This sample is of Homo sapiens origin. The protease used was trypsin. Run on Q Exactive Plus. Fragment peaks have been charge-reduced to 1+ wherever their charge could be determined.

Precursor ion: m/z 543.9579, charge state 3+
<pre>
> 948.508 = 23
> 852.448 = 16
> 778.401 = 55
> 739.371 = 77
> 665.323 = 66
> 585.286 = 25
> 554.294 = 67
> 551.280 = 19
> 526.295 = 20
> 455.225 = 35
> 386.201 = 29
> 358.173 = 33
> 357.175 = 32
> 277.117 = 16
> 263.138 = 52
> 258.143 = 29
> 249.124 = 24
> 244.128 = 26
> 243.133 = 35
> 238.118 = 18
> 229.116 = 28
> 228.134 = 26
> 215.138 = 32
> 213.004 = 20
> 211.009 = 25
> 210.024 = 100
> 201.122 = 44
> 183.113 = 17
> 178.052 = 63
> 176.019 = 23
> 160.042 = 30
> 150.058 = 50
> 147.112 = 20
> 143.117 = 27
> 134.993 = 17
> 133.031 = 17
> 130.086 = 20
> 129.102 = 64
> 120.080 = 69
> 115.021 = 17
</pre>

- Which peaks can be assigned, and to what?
  147.11 → y1
551.28 → y4
665.32 → y5
778.40 → y6
948.51 → y8
358.17 → b4
455.23 → b5
554.29 → b6
739.37 → b8
852.45 → b9
129.10 → y1-H2O
130.09 → y1-NH3
258.14 → y2-NH3
386.20 → y3-H2O
526.30 → a6
120.08 → imm F

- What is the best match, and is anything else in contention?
  KGDGPVQGIINFEQK
Confidence: 0.99

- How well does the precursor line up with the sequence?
  Calculated m/z 543.9580 implies an error of -0.2 ppm.